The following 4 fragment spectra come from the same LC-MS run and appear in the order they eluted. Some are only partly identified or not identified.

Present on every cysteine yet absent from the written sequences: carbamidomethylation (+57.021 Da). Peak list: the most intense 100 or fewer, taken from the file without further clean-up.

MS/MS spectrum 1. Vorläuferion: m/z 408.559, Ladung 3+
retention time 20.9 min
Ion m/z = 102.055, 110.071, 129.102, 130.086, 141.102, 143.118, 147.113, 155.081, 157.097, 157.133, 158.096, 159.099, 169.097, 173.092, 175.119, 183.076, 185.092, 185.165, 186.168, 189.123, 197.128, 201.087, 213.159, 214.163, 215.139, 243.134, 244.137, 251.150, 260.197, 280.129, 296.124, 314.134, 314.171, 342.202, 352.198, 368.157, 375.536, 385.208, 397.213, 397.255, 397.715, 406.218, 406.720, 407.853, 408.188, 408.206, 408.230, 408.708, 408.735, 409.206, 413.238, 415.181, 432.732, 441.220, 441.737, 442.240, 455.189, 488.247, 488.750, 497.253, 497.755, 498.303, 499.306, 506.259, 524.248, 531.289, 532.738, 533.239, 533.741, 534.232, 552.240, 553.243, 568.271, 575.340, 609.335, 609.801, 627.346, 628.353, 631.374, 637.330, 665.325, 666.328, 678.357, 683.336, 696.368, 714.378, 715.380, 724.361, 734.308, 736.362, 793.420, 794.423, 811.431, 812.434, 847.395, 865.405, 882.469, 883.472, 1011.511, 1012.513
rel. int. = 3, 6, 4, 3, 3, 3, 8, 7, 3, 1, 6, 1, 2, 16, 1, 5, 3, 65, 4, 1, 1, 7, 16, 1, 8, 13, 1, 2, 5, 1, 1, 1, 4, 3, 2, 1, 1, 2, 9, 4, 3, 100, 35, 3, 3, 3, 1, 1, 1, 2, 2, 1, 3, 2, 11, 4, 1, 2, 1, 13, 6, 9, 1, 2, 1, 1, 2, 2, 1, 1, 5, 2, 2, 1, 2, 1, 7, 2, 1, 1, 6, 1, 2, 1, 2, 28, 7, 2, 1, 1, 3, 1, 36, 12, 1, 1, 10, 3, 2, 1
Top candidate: VIQ[Deamidated]APSETHIK [99%]
Molecular formula: C54H90N14O18
Cleavages seen: 10 of 10
Protein match: Titin (TTN, Q8WZ42)
Peak assignments:
406.218,y7²⁺
185.165,a2
811.431,y7
406.720,y7²⁺ M+1
714.378,y6
173.092,int. Q[Deamidated]A-CO
213.159,b2
243.134,int. IQ[Deamidated]
497.253,y9-H2O²⁺
812.434,y7 M+1
441.737,y8²⁺
882.469,y8
498.303,y4
397.213,y7-H2O²⁺
147.113,y1
215.139,int. IQ[Deamidated]-CO
627.346,y5
201.087,int. Q[Deamidated]A
715.380,y6 M+1
110.071,Imm-H
665.325,int. PSETHI
497.755,y9-H2O²⁺ M+1
552.240,int. PSETH
260.197,y2
186.168,a2 M+1
397.255,y3
442.240,y8²⁺ M+1
314.171,int. IQ[Deamidated]A
129.102,y1-H2O
185.092,int. PS
883.472,y8 M+1
102.055,Imm-E
157.097,int. PS-CO
342.202,b3
130.086,y1-NH3
793.420,y7-H2O
397.715,y7-H2O²⁺ M+1
141.102,int. AP-CO
432.732,y8-H2O²⁺
1011.511,y9
696.368,y6-H2O
628.353,y5 M+1
413.238,b4
169.097,int. AP
553.243,int. PSETH M+1
352.198,int. THI
251.150,int. HI
609.335,y5-H2O
506.259,y9²⁺
666.328,int. PSETHI M+1
244.137,int. IQ[Deamidated] M+1
455.189,int. SETH
499.306,y4 M+1
1012.513,y9 M+1
314.134,int. PSE
794.423,y7-H2O M+1
214.163,b2 M+1
296.124,int. PSE-H2O
368.157,int. ETH
375.536,y10³⁺
415.181,int. PSET

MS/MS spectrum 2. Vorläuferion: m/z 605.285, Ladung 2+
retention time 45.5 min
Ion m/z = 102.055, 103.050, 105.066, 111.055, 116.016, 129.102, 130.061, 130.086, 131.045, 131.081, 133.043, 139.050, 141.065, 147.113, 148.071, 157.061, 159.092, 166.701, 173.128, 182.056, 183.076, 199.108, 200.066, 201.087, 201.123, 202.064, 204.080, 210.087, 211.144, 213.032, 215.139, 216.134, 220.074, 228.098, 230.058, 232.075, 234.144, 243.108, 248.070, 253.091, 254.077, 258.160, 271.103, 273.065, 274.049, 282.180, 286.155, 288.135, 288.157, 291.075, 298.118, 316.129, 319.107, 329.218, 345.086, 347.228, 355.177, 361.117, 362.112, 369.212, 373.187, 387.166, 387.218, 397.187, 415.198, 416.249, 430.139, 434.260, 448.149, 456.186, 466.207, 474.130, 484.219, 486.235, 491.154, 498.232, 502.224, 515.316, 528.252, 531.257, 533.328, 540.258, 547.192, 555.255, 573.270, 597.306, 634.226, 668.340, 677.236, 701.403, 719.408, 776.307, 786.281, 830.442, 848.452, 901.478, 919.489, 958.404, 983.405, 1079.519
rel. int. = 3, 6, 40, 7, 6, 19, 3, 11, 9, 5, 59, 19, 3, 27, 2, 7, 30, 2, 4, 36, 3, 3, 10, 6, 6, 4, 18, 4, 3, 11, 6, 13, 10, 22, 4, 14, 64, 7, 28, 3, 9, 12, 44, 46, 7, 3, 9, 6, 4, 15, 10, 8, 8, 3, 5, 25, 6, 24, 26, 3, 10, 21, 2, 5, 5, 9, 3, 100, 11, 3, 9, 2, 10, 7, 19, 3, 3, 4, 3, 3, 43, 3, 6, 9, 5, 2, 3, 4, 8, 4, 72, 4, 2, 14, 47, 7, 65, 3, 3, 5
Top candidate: [Carbamyl]-SCAEWVSLSK [99%]
Molecular formula: C51H80N14O18S
Cleavages seen: 9 of 9
Protein match: ATP synthase peripheral stalk subunit d, mitochondrial (ATP5PD, O75947)
Peak assignments:
434.260,y4
719.408,y6
919.489,y8
234.144,y2
133.043,Imm-C(cam)
848.452,y7
273.065,b2-H2O
533.328,y5
159.092,Imm-W
147.113,y1
362.112,b3
347.228,y3
361.117,int. CAE
387.166,int. AEW
129.102,y1-H2O
491.154,b4
204.080,int. CA-CO
291.075,b2
232.075,int. CA
830.442,y7-H2O
216.134,y2-H2O
258.160,y5-H2O²⁺
130.086,y1-NH3
373.187,int. WVS
298.118,int. EW-H2O
286.155,int. WV
416.249,y4-H2O
131.045,b1
316.129,int. EW
677.236,b5
901.478,y8-H2O
486.235,int. AEWV
355.177,int. WVS-H2O
201.087,int. AE
103.050,a1
201.123,int. SL
288.135,int. EW-CO
1079.519,y9
397.187,int. EWV-H2O
415.198,int. EWV
776.307,b6
701.403,y6-H2O
515.316,y5-H2O
173.128,int. SL-CO
288.157,int. SLS
183.076,int. AE-H2O
102.055,Imm-E
540.258,y9²⁺
958.404,b8-H2O
531.257,y9-H2O²⁺
329.218,y3-H2O

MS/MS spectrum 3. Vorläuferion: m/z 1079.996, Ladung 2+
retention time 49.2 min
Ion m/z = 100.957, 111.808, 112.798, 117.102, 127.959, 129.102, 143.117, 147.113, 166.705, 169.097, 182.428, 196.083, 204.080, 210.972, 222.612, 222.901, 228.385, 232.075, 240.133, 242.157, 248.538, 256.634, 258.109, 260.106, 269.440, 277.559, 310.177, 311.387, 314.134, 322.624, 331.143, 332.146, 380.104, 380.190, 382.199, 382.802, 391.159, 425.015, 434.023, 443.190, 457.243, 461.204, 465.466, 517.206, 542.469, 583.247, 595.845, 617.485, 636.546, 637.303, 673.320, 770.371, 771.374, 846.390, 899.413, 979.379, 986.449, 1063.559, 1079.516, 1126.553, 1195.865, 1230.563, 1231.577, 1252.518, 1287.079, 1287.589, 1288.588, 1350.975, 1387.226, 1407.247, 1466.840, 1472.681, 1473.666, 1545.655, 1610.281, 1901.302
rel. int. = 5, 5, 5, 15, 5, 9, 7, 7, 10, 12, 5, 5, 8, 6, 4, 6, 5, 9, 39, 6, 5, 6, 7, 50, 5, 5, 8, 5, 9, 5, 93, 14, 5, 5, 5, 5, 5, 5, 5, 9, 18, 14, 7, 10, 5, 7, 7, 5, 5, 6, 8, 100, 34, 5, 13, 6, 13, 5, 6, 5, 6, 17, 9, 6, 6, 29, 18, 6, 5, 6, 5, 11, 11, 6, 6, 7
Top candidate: VCAVN[Deamidated]AAGQGPFSEPSEFYK [80%] or VCAVNAAGQ[Deamidated]GPFSEPSEFYK [15%]
Protein match: Titin (TTN, Q8WZ42)
Peak assignments under the best match:
770.371,y6
331.143,b3
260.106,b2
771.374,y6 M+1
1287.589,y11
457.243,y3
1288.588,y11 M+1
1230.563,y10
461.204,int. PFSE
332.146,b3 M+1
986.449,y8
899.413,y7
1472.681,y13
232.075,int. CA
314.134,int. SEP
129.102,y1-H2O
1231.577,y10 M+1
204.080,int. CA-CO
310.177,y2
673.320,y5
147.113,y1
258.109,int. N[Deamidated]AA

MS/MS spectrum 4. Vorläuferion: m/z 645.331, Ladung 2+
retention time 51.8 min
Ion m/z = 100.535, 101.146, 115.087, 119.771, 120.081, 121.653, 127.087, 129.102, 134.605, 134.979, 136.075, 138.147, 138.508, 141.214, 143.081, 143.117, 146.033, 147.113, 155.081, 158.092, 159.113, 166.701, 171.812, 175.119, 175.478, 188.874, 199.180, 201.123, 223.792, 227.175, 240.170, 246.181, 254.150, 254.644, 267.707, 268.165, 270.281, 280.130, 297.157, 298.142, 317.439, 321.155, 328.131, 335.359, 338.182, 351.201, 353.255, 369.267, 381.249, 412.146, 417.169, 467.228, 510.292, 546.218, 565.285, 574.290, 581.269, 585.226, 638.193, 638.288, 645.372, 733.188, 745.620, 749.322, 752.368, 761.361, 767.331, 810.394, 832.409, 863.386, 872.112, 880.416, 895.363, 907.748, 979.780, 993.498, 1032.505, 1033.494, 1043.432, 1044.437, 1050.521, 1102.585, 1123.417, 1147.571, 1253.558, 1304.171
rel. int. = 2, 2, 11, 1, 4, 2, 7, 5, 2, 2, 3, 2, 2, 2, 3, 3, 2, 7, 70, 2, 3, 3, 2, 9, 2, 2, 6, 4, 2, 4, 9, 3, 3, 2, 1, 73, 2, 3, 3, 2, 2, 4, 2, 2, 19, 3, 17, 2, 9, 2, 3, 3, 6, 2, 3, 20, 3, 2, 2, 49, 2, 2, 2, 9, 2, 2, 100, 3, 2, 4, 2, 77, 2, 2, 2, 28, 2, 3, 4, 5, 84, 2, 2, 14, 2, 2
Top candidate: [Carbamyl]-VPGLIEGNEYR [99%]
Molecular formula: C56H88N16O19
Cleavages seen: 10 of 10
Protein match: Titin (TTN, Q8WZ42)
Peak assignments:
767.331,y6
1050.521,y9
880.416,y7
268.165,int. PGL
155.081,int. PG
638.288,y5
993.498,y8
574.290,y10²⁺
338.182,y2
1147.571,y10
115.087,a1
175.119,y1
749.322,y6-H2O
381.249,int. PGLI
127.087,int. PG-CO
199.180,int. LI-CO
510.292,int. PGLIE
227.175,int. LI
863.386,y7-NH3
321.155,y2-NH3
581.269,y4
143.081,b1
297.157,b3
1033.494,y9-NH3
136.075,Imm-Y
565.285,y10-H2O²⁺
467.228,y3
1032.505,y9-H2O
158.092,y1-NH3

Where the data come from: Derived from Homo sapiens. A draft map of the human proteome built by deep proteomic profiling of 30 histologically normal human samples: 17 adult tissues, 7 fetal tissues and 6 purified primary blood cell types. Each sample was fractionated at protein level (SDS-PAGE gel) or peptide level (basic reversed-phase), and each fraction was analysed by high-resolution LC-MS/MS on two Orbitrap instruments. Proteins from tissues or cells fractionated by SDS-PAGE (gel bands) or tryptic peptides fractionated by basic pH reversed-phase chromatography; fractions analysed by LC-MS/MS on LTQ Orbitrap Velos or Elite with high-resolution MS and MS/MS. Experimental condition: clinical group: histologically normal; time: adult; material: heart; extract: basic reversed-phase peptide fractionation; method: basic reversed-phase fractionation, LTQ Orbitrap Velos; fraction: 03. Enzyme used for proteolysis: trypsin. The fragmentation method was HCD.